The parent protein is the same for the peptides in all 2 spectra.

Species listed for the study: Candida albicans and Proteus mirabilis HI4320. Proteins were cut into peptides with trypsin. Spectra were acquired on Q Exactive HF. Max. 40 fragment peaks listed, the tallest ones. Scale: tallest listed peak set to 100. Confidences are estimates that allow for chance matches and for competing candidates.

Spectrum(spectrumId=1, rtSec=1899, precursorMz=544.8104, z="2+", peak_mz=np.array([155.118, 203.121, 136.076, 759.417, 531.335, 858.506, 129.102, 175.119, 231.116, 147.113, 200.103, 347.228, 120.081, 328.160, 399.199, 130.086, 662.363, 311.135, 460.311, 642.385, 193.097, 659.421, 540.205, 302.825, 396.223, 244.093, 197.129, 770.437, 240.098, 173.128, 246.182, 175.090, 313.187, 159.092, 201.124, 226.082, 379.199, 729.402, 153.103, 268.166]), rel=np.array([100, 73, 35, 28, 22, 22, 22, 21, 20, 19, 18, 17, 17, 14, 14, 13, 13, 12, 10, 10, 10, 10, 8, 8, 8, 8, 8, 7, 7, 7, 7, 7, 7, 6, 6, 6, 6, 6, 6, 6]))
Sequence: VMAQQALTVK, probability 99%
What each peak is:
m/z 147.113: y(1) +K
m/z 246.182: y(2) +V
m/z 347.228: y(3) +T
m/z 460.311: y(4) +L
m/z 858.506: y(8)
m/z 231.116: b(2) +VM
m/z 129.102: y(1)-H2O
m/z 130.086: y(1)-NH3
m/z 642.385: y(6)-NH3
m/z 770.437: y(7)-NH3
m/z 203.121: a(2)
m/z 313.187: int. QAL
m/z 328.160: int. AQQ
m/z 399.199: int. AQQA

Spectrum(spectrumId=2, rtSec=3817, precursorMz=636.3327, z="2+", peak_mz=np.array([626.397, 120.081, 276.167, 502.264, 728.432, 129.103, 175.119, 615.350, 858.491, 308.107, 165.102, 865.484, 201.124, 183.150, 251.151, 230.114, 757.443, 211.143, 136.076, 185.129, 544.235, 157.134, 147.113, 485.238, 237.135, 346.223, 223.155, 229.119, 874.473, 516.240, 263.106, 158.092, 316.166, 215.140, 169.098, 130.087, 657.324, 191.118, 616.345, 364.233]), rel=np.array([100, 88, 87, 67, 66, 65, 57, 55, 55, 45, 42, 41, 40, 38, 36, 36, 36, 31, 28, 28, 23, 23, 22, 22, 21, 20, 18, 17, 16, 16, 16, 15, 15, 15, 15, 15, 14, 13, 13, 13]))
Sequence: FC[Carbamidomethyl]VHLIPETR, probability 99%
What each peak is:
m/z 175.119: y(1) +R
m/z 276.167: y(2) +T
m/z 502.264: y(4) +PE
m/z 615.350: y(5) +I
m/z 728.432: y(6) +L
m/z 865.484: y(7) +H
m/z 308.107: b(2) +FC[Carbamidomethyl]
m/z 544.235: b(4) +VH
m/z 657.324: b(5) +L
m/z 158.092: y(1)-NH3
m/z 485.238: y(4)-NH3
m/z 516.240: a(4)
m/z 183.150: int. IP-CO
m/z 211.143: int. IP
m/z 223.155: int. HL-CO
m/z 237.135: int. VH
m/z 251.151: int. HL
m/z 364.233: int. HLI
m/z 120.081: immonium F

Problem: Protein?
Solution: Riboflavin synthase (ribE, B4EWN3, Proteus mirabilis).

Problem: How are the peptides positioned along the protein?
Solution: FCVHLIPETR (157-166), VMAQQALTVK (198-207).

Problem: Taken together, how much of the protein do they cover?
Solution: 20 of 218 residues; coverage 9%.